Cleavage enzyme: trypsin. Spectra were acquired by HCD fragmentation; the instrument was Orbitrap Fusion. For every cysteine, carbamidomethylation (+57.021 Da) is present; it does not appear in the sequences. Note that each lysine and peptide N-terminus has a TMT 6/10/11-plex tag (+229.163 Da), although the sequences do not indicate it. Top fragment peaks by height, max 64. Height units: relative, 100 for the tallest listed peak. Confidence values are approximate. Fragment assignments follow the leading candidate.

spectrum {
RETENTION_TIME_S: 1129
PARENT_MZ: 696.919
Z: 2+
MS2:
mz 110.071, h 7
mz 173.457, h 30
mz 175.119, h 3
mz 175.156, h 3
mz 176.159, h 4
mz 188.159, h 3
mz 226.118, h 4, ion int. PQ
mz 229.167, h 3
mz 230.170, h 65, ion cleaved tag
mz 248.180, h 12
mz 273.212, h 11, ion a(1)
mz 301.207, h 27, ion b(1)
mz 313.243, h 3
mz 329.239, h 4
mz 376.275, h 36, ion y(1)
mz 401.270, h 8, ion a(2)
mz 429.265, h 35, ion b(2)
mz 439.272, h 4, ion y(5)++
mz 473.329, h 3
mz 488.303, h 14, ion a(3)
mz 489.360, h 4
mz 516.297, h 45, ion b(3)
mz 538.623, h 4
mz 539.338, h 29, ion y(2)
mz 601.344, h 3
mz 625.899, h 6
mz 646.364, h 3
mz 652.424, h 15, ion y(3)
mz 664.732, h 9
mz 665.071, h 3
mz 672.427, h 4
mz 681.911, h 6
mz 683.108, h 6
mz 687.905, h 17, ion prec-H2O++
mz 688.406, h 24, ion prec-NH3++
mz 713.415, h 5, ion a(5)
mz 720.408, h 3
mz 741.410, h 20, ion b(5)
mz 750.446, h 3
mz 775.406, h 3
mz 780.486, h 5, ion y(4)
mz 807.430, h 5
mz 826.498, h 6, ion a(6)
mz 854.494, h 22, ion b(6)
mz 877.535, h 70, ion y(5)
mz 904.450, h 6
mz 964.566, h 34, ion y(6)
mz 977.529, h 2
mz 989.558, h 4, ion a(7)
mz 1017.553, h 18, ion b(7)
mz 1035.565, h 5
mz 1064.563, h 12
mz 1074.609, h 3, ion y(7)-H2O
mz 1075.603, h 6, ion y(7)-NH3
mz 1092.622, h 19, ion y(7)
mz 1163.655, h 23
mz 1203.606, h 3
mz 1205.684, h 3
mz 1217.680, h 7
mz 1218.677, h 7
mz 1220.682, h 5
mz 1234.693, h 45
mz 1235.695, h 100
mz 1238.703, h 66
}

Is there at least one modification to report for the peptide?
Nope.

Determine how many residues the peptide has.
Number of residues: 8.

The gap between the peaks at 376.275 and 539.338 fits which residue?
The difference is 163.063, which corresponds to tyrosine (Y), residue mass 163.063.

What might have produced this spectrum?
AQSPQLYK [99%]

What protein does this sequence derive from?
Aspartate--tRNA ligase, cytoplasmic (DARS1, P14868), residues 247 to 254.

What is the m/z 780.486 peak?
The signal at m/z 780.486 corresponds to y(4), namely the last 4 residues (QLYK), charge 1+.

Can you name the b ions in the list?
b1, b2, b3, b5, b6 and b7.